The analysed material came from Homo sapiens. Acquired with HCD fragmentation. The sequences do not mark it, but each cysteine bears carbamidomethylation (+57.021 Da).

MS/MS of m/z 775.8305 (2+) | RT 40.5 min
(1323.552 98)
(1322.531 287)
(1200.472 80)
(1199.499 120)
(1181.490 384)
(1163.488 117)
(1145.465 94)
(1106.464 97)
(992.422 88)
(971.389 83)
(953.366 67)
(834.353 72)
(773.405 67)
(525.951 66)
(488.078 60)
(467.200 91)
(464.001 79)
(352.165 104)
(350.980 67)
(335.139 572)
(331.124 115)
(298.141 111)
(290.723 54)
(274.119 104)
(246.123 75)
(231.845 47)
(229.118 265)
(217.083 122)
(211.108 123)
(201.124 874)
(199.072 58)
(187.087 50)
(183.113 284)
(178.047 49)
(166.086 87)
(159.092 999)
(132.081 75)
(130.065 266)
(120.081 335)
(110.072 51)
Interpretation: EVSENSAGHNSSWF
Probability correct: 90%
Chemical formula: C66H91N19O25
Calculated monoisotopic mass: 1549.6433 Da
Matched intensity: 65%
Protein: Cas scaffolding protein family member 4 (CASS4, Q9NQ75)
Measured neutral mass: 1549.646 Da
Order not shown by the fragments: E1-V2, S3-E4, S6-A7, G8-S12
Interpreted peaks: y1 at 166.086, y2 at 352.165, y7 at 834.353, y9 at 992.422, y10 at 1106.464, y12 at 1322.531, b2 at 229.118, b12 at 1199.499, b2-H2O at 211.108, b3-H2O at 298.141, b12-H2O at 1181.490, a2 at 201.124, internal SE-H2O at 199.072, internal SE at 217.083, internal SW-CO at 246.123, internal SW at 274.119, internal SEN at 331.124, H immonium at 110.072, F immonium at 120.081, W immonium at 159.092